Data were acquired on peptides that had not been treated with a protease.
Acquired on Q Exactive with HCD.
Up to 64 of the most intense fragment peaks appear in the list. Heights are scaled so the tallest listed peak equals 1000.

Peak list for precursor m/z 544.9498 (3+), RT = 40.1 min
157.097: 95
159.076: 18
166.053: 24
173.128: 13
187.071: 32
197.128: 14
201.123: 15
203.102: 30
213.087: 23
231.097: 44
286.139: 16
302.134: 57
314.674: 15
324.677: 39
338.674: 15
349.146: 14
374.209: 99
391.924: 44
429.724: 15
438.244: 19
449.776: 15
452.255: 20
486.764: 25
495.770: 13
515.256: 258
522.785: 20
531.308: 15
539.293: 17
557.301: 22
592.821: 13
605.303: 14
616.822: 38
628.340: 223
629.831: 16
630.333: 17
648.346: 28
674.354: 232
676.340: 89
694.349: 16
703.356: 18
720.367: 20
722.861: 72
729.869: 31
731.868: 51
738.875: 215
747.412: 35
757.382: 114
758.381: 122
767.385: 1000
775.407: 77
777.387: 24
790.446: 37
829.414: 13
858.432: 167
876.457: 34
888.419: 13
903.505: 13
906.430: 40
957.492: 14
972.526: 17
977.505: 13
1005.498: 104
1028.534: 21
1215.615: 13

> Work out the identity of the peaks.
y3 +PDA = 302.134, y5 +GR = 515.256, y6 +L = 628.340, y6^2 = 314.674, y7 +E = 757.382, y8 +T = 858.432, y9 +V = 957.492, y10 +A = 1028.534, y11^2 +R = 592.821, y12^2 +Y = 674.354, y13^2 +E = 738.875, y14^2 +G = 767.385, b2 +VG = 157.097, b3 +E = 286.139, b5 +YR = 605.303, b6 +A = 676.340, b6^2 = 338.674, b7 +V = 775.407, b8 +T = 876.457, b9 +E = 1005.498, y2-H2O = 187.071, y13-H2O^2 = 729.869, b7-NH3 = 758.381, a6 = 648.346, a7 = 747.412, a9 = 977.505, internal VT-CO = 173.128, internal VT = 201.123, internal TE-CO = 203.102, internal PD = 213.087, internal TE = 231.097

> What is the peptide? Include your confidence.
* VGEYRAVTELGRPDA (secure)

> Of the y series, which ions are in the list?
y3, y5, y6, y7, y8, y9, y10, y11, y12, y13 and y14.

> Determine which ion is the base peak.
The m/z 767.385 peak is y14^2, meaning the last 14 residues (GEYRAVTELGRPDA), charge 2+.

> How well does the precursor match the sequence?
Calc. m/z 544.9495, error +0.5 ppm.

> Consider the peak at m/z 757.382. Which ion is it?
The signal at m/z 757.382 is annotated y7: the last 7 residues (ELGRPDA), charge 1+.